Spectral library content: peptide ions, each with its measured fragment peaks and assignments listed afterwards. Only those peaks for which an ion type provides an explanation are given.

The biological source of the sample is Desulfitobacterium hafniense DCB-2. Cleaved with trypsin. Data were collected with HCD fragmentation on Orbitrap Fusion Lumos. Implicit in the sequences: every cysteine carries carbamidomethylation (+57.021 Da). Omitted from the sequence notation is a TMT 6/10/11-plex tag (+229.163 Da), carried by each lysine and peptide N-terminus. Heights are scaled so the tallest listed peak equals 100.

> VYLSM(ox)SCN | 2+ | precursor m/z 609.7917
> [862.4897, 6.4] b6-CH4SO
> [839.4562, 9.6] b5
> [775.4581, 12.8] b5-CH4SO
> [692.4208, 61.0] b4
> [674.4102, 62.2] b4-H2O
> [664.4256, 9.3] a4
> [605.3885, 70.0] b3
> [577.3936, 15.2] a3
> [492.3043, 100.0] b2
> [464.3093, 14.1] a2
> [329.2401, 51.7] b1
> [301.2450, 25.1] a1
> [293.0926, 15.3] y2
> [276.0659, 7.5] y2-NH3
> [275.0819, 8.4] y2-H2O
> [248.0709, 16.6] int(SC)
> [235.0756, 6.6] int(SM(ox))
> [230.1711, 49.5] tag ion
> [230.0603, 5.8] int(SC-H2O)
> [220.0759, 5.4] int(SC-CO)
> [217.0650, 6.1] int(SM(ox)-H2O)
> [136.0762, 6.8] Y immonium
> [133.0613, 13.3] y1
> [133.0436, 22.9] C(cam) immonium
Match confidence: 0.99

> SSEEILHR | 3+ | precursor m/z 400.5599
> [775.4067, 5.6] b5
> [667.3913, 7.2] y5
> [662.3227, 82.3] b4
> [644.3120, 6.7] b4-H2O
> [634.3276, 54.2] a4
> [538.3485, 21.2] y4
> [533.2798, 100.0] b3
> [515.2693, 7.8] b3-H2O
> [505.2848, 54.2] a3
> [425.2639, 80.2] y3
> [408.2374, 10.6] y3-NH3
> [404.2366, 53.1] b2
> [386.2260, 16.3] b2-H2O
> [376.2417, 22.2] a2
> [317.2040, 25.6] b1
> [312.1794, 59.8] y2
> [295.1528, 24.4] y2-NH3
> [294.1688, 8.3] y2-H2O
> [289.2088, 7.5] a1
> [251.1515, 22.9] int(LH)
> [230.1714, 21.9] tag ion
> [223.1564, 6.7] int(LH-CO)
> [213.1356, 5.5] y3(2+)
> [175.1198, 80.1] y1
> [158.0932, 10.2] y1-NH3
> [156.5934, 12.4] y2(2+)
> [110.0719, 31.8] H immonium
> [102.0555, 33.6] E immonium
Match confidence: 0.99

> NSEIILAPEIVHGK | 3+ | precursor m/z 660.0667
> [1196.6791, 8.2] b9
> [1079.6473, 5.1] y8
> [1008.6094, 20.6] y7
> [970.5826, 46.5] b7
> [911.5546, 4.7] y6
> [899.5452, 49.1] b6
> [871.5501, 4.3] a6
> [786.4604, 97.6] b5
> [782.5129, 7.2] y5
> [758.4654, 7.6] a5
> [673.3760, 100.0] b4
> [669.4288, 27.8] y4
> [645.3811, 11.7] a4
> [570.3598, 75.0] y3
> [560.2914, 56.6] b3
> [532.2964, 7.1] a3
> [504.8088, 6.4] y7(2+)
> [439.2579, 3.5] int(PEIV)
> [433.3001, 94.1] y2
> [431.2480, 6.3] b2
> [413.2331, 3.5] b2-H2O
> [411.2263, 2.6] int(LAPE)
> [403.2531, 2.4] a2
> [376.2783, 14.9] y1
> [344.2154, 5.5] b1
> [340.1888, 17.1] int(PEI)
> [335.2181, 5.4] y4(2+)
> [298.1416, 7.5] int(APE)
> [285.6836, 38.2] y3(2+)
> [237.1360, 4.6] int(VH)
> [230.1715, 16.6] tag ion
> [227.1039, 40.2] int(PE)
> [199.1088, 12.1] int(PE-CO)
> [169.0981, 3.0] int(AP)
> [110.0719, 22.3] H immonium
Match confidence: 0.99